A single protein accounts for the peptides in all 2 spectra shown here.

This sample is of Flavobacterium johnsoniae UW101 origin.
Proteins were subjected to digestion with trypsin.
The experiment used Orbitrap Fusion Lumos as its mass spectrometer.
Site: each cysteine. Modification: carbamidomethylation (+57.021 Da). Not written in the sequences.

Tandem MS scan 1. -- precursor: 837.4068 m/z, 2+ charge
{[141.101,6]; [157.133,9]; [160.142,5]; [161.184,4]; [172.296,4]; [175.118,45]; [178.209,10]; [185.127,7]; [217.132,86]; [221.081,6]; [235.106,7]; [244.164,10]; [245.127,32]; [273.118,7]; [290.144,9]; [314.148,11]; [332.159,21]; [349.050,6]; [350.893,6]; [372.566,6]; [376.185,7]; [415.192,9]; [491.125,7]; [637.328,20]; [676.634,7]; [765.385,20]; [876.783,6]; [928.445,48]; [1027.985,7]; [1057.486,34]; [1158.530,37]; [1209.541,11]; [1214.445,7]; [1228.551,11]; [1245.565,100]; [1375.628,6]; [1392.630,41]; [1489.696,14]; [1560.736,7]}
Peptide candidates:
1. IAPFSTEYQSLFDR | confident
Explained peaks:
| m/z | ion |
|---|---|
| 175.12 | y_1+ |
| 290.14 | y_2+ |
| 637.33 | y_5+ |
| 765.39 | y_6+ |
| 928.45 | y_7+ |
| 1057.49 | y_8+ |
| 1158.53 | y_9+ |
| 1245.57 | y_10+ |
| 1392.63 | y_11+ |
| 1489.70 | y_12+ |
| 1560.74 | y_13+ |
| 185.13 | b_2+ |
| 273.12 | y_2-NH3+ |
| 1228.55 | y_10-NH3+ |
| 157.13 | a_2+ |
| 217.13 | int. PF-CO |
| 235.11 | int. FS |
| 245.13 | int. PF |
| 314.15 | int. PFS-H2O |
| 332.16 | int. PFS |
| 376.19 | int. LFD |

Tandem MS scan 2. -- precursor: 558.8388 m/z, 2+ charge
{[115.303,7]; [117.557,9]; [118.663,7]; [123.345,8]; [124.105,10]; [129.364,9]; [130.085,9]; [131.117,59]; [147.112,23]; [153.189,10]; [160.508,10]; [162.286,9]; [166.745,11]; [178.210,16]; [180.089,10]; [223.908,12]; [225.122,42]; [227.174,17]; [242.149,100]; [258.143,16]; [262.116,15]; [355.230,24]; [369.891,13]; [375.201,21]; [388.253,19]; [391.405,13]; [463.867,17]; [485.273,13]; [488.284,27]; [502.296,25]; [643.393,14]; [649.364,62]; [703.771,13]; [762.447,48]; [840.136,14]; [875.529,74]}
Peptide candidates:
1. LQLIFNLQK | confident
Explained peaks:
| m/z | ion |
|---|---|
| 147.11 | y_1+ |
| 388.25 | y_3+ |
| 502.30 | y_4+ |
| 649.36 | y_5+ |
| 762.45 | y_6+ |
| 875.53 | y_7+ |
| 242.15 | b_2+ |
| 355.23 | b_3+ |
| 130.09 | y_1-NH3+ |
| 258.14 | y_2-NH3+ |
| 485.27 | y_4-NH3+ |
| 225.12 | b_2-NH3+ |
| 227.17 | int. LI |
| 262.12 | int. FN |
| 375.20 | int. IFN |
| 488.28 | int. LIFN |

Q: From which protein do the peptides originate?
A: DNA repair protein RecN (Fjoh_3465, A5FE92).

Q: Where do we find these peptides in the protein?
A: IAPFSTEYQSLFDR (254-267), LQLIFNLQK (303-311).

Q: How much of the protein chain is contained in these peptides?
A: Coverage by residue: 23 of 550 (4%).